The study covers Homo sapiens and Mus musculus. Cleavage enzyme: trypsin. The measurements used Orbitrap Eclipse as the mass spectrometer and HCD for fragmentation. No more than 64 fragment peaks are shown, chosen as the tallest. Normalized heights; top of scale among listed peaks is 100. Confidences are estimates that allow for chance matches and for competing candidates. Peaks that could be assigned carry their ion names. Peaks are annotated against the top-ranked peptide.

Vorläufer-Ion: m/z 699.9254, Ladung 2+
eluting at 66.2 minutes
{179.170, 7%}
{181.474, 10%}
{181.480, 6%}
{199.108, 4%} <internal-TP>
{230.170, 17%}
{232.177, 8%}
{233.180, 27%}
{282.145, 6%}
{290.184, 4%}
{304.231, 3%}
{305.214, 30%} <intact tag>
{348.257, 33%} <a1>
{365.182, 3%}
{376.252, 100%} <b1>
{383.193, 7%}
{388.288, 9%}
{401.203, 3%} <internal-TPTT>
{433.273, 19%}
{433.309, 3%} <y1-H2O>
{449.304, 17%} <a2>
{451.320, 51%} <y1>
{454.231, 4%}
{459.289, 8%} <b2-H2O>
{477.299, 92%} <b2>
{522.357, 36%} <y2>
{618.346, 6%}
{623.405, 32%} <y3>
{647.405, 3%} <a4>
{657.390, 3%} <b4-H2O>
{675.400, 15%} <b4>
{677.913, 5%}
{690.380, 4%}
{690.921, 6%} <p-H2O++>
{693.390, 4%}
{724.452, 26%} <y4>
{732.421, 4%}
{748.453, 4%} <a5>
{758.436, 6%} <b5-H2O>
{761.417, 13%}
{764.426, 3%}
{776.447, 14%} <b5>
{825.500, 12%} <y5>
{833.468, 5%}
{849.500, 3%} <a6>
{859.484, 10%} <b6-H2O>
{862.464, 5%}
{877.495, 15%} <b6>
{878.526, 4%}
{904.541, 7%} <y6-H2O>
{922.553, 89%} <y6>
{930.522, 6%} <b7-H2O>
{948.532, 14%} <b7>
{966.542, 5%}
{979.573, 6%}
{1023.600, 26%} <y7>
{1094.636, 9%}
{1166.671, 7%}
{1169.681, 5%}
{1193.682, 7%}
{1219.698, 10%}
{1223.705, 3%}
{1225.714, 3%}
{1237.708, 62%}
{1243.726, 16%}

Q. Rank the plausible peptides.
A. {"[+304.2071]-ATPTTTAK[+304.2071]": "99%"}

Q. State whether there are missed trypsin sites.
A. The peptide contains none.

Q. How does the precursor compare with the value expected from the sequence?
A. Calculated m/z: 699.9260; error: -0.9 ppm.

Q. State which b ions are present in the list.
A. b1, b2, b4, b5, b6 and b7.